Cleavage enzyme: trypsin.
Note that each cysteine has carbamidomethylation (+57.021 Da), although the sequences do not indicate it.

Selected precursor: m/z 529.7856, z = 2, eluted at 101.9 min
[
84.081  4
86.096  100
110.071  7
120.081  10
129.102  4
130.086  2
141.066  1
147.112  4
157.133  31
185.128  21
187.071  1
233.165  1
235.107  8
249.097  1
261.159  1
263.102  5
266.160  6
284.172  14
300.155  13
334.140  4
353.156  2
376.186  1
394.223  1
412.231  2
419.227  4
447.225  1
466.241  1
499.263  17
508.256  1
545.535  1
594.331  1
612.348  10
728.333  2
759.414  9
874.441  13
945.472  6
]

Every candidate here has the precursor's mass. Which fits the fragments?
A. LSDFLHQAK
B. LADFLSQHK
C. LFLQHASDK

Candidate B.

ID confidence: confident
Fragment assignments: imm. K-NH3 84.081, imm. L/I 86.096, imm. H 110.071, imm. F 120.081, y1-H2O+ 129.102, y1-NH3+ 130.086, y1+ 147.112, a2+ 157.133, b2+ 185.128, AD internal 187.071, FL-CO internal 233.165, DF-CO internal 235.107, FL internal 261.159, DF internal 263.102, y2-H2O+ 266.160, y2+ 284.172, b3+ 300.155, ADF internal 334.140, SQH internal 353.156, DFL internal 376.186, y3+ 412.231, a4+ 419.227, b4+ 447.225, LSQH internal 466.241, y4+ 499.263, y5-H2O+ 594.331, y5+ 612.348, y6+ 759.414, y7+ 874.441, y8+ 945.472